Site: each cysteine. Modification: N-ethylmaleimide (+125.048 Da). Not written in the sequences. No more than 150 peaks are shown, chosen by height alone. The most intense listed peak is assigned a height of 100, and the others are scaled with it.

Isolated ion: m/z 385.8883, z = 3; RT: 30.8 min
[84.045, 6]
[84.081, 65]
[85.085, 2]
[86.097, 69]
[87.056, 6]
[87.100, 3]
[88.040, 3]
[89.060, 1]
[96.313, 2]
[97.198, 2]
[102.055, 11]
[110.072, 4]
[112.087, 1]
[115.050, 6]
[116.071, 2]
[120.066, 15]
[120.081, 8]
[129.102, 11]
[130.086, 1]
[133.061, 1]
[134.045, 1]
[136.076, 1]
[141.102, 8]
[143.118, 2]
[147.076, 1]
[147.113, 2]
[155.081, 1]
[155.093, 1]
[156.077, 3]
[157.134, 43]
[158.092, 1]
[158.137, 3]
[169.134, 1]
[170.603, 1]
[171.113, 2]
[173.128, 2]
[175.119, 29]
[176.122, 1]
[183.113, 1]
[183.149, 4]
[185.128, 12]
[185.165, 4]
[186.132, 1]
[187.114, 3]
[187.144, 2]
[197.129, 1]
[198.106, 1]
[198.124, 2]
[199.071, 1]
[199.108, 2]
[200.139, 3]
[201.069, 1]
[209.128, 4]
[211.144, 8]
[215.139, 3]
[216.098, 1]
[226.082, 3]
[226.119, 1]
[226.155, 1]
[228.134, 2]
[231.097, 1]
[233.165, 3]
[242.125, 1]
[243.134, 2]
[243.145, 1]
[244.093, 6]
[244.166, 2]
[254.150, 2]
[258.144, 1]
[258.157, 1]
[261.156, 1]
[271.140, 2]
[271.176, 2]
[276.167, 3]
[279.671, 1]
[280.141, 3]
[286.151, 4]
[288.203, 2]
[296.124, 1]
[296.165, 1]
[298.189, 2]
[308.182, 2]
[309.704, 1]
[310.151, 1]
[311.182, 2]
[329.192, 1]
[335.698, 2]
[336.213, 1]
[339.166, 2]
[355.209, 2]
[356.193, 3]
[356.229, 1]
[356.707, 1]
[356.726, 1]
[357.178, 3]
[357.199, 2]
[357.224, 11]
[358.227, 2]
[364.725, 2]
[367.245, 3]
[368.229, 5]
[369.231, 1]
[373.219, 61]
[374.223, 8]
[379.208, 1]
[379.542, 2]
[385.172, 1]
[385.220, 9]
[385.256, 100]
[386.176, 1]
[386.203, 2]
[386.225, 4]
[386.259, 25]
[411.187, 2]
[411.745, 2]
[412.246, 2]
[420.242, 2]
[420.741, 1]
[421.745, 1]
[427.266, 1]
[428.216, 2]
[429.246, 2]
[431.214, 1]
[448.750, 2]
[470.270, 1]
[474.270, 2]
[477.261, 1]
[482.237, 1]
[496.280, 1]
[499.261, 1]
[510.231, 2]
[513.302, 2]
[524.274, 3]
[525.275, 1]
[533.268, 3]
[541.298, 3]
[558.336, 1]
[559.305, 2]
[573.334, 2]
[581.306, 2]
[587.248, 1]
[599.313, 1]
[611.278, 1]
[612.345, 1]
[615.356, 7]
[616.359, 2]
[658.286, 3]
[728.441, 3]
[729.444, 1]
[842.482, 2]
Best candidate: AIENLK[GG]PTR - 0.99
Cleavages seen: 7 of 8
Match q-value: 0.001
Source protein: Nascent polypeptide-associated complex subunit alpha (icd-2, Q86S66)
Position in protein: 125-133
Taxon: Caenorhabditis elegans
Precursor neutral mass: 1154.643 Da
Specificity: one end was not made by the enzyme
Stretches of unproven order: A1-I2
Assignments: y1 at 175.119 | y2 at 276.167 | y3 at 373.219 | y3 2+ at 187.114 | y4 at 615.356 | y4 2+ at 308.182 | y5 at 728.441 | y5 2+ at 364.725 | y6 at 842.482 | b2 at 185.128 | b4 at 428.216 | b5 at 541.298 | y1-NH3 at 158.092 | y2-H2O at 258.157 | y3-H2O at 355.209 | y3-NH3 at 356.193 | y7-H2O 2+ at 477.261 | b4-NH3 at 411.187 | b5-NH3 at 524.274 | a2 at 157.134 | a5 at 513.302 | internal PT-CO at 171.113 | internal PT at 199.108 | internal NL-CO at 200.139 | internal IE-CO at 215.139 | internal EN-CO at 216.098 | internal EN-H2O at 226.082 | internal NL at 228.134 | internal IE at 243.134 | internal EN at 244.093 | internal IEN-H2O at 339.166 | internal LK[GG] at 356.229 | internal IEN at 357.178 | internal NLK[GG] at 470.270 | internal ENLK[GG] at 599.313 | imm. E-H2O at 84.045 | imm. L/I at 86.097 | imm. N at 87.056 | imm. E at 102.055 | imm. R-NH3 at 112.087 | imm. L/I isotope at 87.100 | a2 isotope at 158.137 | y1 isotope at 176.122 | b2 isotope at 186.132 | y3 isotope at 374.223 | b5-NH3 isotope at 525.275 | y4 isotope at 616.359 | y5 isotope at 729.444

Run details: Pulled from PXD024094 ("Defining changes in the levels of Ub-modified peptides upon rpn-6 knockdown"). The sample derives from Caenorhabditis elegans. Conditions of this sample: material: whole worms; genotype: wild type; time: day 5 of adulthood; extract: diGly (K-ε-GG) peptide enrichment; treatment: vector RNAi (control). Digestion was done with trypsin. Fragmentation: HCD; instrument: Q Exactive HF.